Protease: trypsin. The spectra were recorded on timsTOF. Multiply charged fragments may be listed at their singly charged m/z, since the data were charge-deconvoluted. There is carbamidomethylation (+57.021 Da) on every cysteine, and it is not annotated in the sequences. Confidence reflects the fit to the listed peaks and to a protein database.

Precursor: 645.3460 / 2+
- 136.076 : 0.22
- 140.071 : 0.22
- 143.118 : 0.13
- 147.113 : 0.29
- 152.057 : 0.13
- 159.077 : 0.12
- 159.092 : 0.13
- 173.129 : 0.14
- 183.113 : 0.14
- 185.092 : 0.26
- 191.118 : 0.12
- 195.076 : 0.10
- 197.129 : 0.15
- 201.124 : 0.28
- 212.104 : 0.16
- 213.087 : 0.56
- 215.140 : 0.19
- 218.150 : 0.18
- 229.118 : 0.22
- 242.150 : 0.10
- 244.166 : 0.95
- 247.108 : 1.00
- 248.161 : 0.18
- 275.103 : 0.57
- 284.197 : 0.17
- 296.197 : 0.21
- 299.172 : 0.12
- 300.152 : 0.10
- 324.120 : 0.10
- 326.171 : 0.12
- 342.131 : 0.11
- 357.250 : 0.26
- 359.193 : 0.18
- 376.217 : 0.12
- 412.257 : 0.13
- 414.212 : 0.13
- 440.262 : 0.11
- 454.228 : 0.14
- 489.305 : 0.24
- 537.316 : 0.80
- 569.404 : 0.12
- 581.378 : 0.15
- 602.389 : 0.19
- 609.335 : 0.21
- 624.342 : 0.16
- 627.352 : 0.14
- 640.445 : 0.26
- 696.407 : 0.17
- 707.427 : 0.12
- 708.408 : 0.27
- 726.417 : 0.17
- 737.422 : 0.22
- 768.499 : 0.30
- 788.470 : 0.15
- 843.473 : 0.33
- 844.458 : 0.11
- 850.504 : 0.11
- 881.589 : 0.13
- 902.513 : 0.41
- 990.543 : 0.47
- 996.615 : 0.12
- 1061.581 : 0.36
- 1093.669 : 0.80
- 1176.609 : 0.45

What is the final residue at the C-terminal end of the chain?
The residue is lysine (K).

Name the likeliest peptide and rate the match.
1. LDAFFDHLLAK (99%)

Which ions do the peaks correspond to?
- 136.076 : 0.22 [?]
- 140.071 : 0.22 [?]
- 143.118 : 0.13 [?]
- 147.113 : 0.29 [y1+]
- 152.057 : 0.13 [?]
- 159.077 : 0.12 [?]
- 159.092 : 0.13 [?]
- 173.129 : 0.14 [?]
- 183.113 : 0.14 [?]
- 185.092 : 0.26 [?]
- 191.118 : 0.12 [?]
- 195.076 : 0.10 [?]
- 197.129 : 0.15 [?]
- 201.124 : 0.28 [a2+]
- 212.104 : 0.16 [?]
- 213.087 : 0.56 [?]
- 215.140 : 0.19 [?]
- 218.150 : 0.18 [y2+]
- 229.118 : 0.22 [b2+]
- 242.150 : 0.10 [?]
- 244.166 : 0.95 [?]
- 247.108 : 1.00 [?]
- 248.161 : 0.18 [?]
- 275.103 : 0.57 [?]
- 284.197 : 0.17 [?]
- 296.197 : 0.21 [?]
- 299.172 : 0.12 [?]
- 300.152 : 0.10 [b3+]
- 324.120 : 0.10 [?]
- 326.171 : 0.12 [?]
- 342.131 : 0.11 [?]
- 357.250 : 0.26 [?]
- 359.193 : 0.18 [?]
- 376.217 : 0.12 [?]
- 412.257 : 0.13 [?]
- 414.212 : 0.13 [?]
- 440.262 : 0.11 [?]
- 454.228 : 0.14 [?]
- 489.305 : 0.24 [?]
- 537.316 : 0.80 [?]
- 569.404 : 0.12 [?]
- 581.378 : 0.15 [y5+]
- 602.389 : 0.19 [?]
- 609.335 : 0.21 [?]
- 624.342 : 0.16 [?]
- 627.352 : 0.14 [?]
- 640.445 : 0.26 [?]
- 696.407 : 0.17 [y6+]
- 707.427 : 0.12 [?]
- 708.408 : 0.27 [?]
- 726.417 : 0.17 [?]
- 737.422 : 0.22 [?]
- 768.499 : 0.30 [?]
- 788.470 : 0.15 [?]
- 843.473 : 0.33 [y7+]
- 844.458 : 0.11 [?]
- 850.504 : 0.11 [?]
- 881.589 : 0.13 [?]
- 902.513 : 0.41 [?]
- 990.543 : 0.47 [y8+]
- 996.615 : 0.12 [?]
- 1061.581 : 0.36 [y9+]
- 1093.669 : 0.80 [?]
- 1176.609 : 0.45 [y10+]

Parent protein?
Secretagogin (Scgn, Q91WD9), residues 37 to 47.

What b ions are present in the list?
b2 and b3.

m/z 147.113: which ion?
That peak, m/z 147.113, is y1+: the last residue (K), charge 1+.

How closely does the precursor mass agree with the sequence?
The theoretical value, m/z 645.3481, yields a relative error of -3.2 ppm.